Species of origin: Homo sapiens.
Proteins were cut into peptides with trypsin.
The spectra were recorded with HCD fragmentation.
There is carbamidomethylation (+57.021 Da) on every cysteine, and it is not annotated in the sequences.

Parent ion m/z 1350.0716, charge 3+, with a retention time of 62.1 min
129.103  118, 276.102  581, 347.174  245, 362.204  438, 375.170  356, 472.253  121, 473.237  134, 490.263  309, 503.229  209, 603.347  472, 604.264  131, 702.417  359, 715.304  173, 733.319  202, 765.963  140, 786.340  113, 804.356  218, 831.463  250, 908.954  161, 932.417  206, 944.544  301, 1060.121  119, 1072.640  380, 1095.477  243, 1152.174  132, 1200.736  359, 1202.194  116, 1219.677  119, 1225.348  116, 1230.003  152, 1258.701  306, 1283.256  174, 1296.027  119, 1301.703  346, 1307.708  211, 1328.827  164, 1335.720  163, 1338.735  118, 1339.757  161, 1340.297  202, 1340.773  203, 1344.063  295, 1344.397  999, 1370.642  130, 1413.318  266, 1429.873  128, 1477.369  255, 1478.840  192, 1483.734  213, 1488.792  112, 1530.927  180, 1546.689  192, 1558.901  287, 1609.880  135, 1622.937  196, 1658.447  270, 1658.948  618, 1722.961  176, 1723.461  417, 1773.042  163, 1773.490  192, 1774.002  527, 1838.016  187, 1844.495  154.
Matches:
1. SGMVQTEAQYKFIYVAIAQFIETTKKKLEVLQSQK (99%)
PTMs: none | Calculated mass: 4047.1755 Da | Error: +4.3 ppm | Bond coverage: 26 of 34 | From protein: Tyrosine-protein phosphatase non-receptor type 6 (PTPN6, P29350) | Protein's organism: Homo sapiens | Measured neutral mass: 4047.193 Da | Order taken from the database: S1-M3, Y14-V15, A18-F20, I21-E22, S33-K35
Marked peaks:
129.103 y1-18
276.102 b3
347.174 a4
362.204 y3
375.170 b4
472.253 y4-18
473.237 y4-17
490.263 y4
503.229 b5
603.347 y5
702.417 y6
715.304 b7-18
733.319 b7
765.963 y13^2+
786.340 b8-18
804.356 b8
831.463 y7
908.954 b16^2+
932.417 b9
944.544 y8
1060.121 y18^2+
1072.640 y9
1095.477 b10
1152.174 y20^2+
1200.736 y10
1283.256 y22^2+
1328.827 y11
1344.063 prec-18^3+
1344.397 prec-17^3+
1370.642 b12
1413.318 y24^2+
1429.873 y12
1477.369 y25^2+
1483.734 b13
1488.792 b26^2+
1530.927 y13
1558.901 y26^2+
1622.937 y27^2+
1658.447 y28^2+
1658.948 y28^2+ 13C
1722.961 y29^2+
1723.461 y29^2+ 13C
1773.042 y15
1773.490 y30^2+
1774.002 y30^2+ 13C